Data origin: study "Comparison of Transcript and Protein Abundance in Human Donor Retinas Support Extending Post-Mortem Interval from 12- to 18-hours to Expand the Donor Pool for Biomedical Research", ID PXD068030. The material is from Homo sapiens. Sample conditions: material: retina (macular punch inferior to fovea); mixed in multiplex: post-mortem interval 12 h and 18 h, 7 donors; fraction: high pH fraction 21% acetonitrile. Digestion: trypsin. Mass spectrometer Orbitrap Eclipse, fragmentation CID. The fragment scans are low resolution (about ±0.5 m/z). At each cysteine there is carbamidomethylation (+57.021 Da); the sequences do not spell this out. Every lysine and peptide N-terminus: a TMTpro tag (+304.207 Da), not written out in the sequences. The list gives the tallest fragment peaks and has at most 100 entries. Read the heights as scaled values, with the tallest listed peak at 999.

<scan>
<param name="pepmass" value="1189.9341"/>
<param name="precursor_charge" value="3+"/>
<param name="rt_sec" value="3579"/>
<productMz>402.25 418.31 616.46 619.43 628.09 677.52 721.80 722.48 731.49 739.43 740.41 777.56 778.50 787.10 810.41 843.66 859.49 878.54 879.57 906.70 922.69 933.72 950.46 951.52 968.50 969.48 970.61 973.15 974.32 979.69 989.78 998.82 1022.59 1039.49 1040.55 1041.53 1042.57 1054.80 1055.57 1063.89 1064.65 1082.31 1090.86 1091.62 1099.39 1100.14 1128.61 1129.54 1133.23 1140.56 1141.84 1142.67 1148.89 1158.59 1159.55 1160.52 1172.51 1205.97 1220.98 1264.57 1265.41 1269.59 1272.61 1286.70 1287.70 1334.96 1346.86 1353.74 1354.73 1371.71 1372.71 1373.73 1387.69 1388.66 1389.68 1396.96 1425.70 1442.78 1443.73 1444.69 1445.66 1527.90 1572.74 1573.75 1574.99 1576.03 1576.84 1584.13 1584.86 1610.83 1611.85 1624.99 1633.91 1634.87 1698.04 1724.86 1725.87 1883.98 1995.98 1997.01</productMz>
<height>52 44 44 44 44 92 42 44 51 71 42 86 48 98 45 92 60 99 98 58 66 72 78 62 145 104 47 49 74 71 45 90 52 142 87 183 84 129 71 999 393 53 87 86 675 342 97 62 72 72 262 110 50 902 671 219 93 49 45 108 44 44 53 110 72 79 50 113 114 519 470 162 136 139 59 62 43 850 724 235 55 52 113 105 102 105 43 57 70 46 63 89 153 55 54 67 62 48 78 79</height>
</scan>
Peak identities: {"y3 +VQR": 402.25, "y5 +TL": 616.46, "y6 +D": 731.49, "y7 +Q": 859.49, "y10 +PSD": 1158.59, "y11 +Q": 1286.70, "y12 +T": 1387.69, "y14 +GQ": 1572.74, "y14^2": 787.10, "y15^2 +L": 843.66, "y17^2 +SA": 922.69, "y18^2 +N": 979.69, "y20^2 +PA": 1063.89, "y21^2 +A": 1099.39, "y25^2": 1264.57, "b1 +I": 418.31, "b3 +SN": 619.43, "b5 +SA": 777.56, "b6 +T": 878.54, "b7 +Y": 1041.53, "b8 +S": 1128.61, "b10 +GS": 1272.61, "b11 +V": 1371.71, "b12 +A": 1442.78, "b14 +PA": 1610.83, "b15 +N": 1724.86, "b16^2 +S": 906.70, "b18 +AL": 1995.98, "b18^2": 998.82, "b21^2 +GQT": 1141.84, "y10-H2O": 1140.56, "y11-NH3": 1269.59, "b11-H2O": 1353.74, "b11-NH3": 1354.73, "b12-NH3": 1425.70, "b20^2 or y21-NH3^2": 1090.86, "b5+i": 778.50, "b7+i": 1042.57, "b8+i": 1129.54, "y10+i": 1159.55, "y11+i": 1287.70, "b11+i": 1372.71, "y12+i": 1388.66, "b12+i": 1443.73, "y14+i": 1573.75, "b15+i": 1725.87, "b18+i": 1997.01}
Proposed peptides:
1. ISNSATYSGSVAPANSALGQTQPSDQDTLVQR (0.98)
Modifications: only the fixed ones | Molecular formula: C143[13C]7H244N42[15N]2O56 | Theoretical neutral mass: 3566.7773 Da | Matched intensity: 66% | Bonds covered: 21 of 31 | Species: Homo sapiens | Measured neutral mass: 3566.780 Da | Order not shown by the fragments: S2-N3, S4-A5, G9-S10, P13-A14, G19-Q20, P23-D25, T28-L29, V30-R32